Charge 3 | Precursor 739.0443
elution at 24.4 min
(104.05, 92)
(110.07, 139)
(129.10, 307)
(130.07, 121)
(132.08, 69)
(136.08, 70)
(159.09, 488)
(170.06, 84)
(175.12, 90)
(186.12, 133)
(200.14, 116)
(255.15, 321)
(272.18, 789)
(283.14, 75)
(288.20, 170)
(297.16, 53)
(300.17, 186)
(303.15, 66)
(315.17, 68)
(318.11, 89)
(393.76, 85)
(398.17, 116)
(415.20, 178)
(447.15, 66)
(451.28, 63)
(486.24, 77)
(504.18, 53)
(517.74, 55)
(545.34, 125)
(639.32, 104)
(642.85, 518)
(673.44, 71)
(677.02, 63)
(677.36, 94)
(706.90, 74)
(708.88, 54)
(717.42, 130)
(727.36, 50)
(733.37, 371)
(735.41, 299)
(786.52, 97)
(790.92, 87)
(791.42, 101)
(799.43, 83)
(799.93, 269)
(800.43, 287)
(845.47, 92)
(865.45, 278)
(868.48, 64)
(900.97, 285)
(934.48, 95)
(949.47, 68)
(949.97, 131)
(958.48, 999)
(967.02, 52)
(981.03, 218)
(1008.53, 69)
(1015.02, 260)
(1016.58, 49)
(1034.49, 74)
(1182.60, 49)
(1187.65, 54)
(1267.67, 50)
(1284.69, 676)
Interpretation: WLDAMEGKPGNDDLKKELR 0.99
Formula: C96H155N27O31S
Error: +0.3 ppm
Intensity explained: 74%
Cleavages seen: 16 of 18
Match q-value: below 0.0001
Source protein: PA14 domain-containing protein (Amuc_1246, B2URI6)
Protein positions: 285-303
Protein's organism: Akkermansia muciniphila
Measured neutral mass: 2214.111 Da
Order taken from the database: G10-N11, K16-E17
Peaks accounted for:
104.05: Imm-M
159.09: Imm-W
175.12: y1
186.12: int GK
272.18: a2
288.20: y2
297.16: int EGK-H2O
300.17: b2
315.17: int EGK
318.11: int DAM
393.76: y6²⁺
415.20: b3
447.15: int DAME
451.28: y7²⁺
486.24: b4
545.34: y4
639.32: y17³⁺
642.85: y11²⁺
673.44: y5
706.90: y12²⁺
733.37: precursor-NH3³⁺
735.41: y13²⁺
786.52: y6
790.92: y14-H2O²⁺
791.42: y14-NH3²⁺
799.93: y14²⁺
800.43: y14²⁺ iso1
865.45: y15²⁺
900.97: y16²⁺
949.47: y17-H2O²⁺
949.97: y17-NH3²⁺
958.48: y17²⁺
1015.02: y18²⁺
1016.58: y8
1187.65: y10
1267.67: y11-NH3
1284.69: y11

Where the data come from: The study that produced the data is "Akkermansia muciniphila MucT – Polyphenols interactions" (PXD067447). Sample: Akkermansia muciniphila ATCC BAA-835. Cell pellets lysed by sonication in Tris buffer, proteins reduced, alkylated and trypsin digested; peptides analysed by nanoLC-MS/MS on an nLC1000 with an Orbitrap Exploris 480. Conditions of this sample: strain: MucT (ATCC BAA-835); material: cells; medium: basal medium; treatment: vehicle control; time: 12 h. Proteins were digested with trypsin. Precursors were fragmented using HCD; instrument: Orbitrap Exploris 480.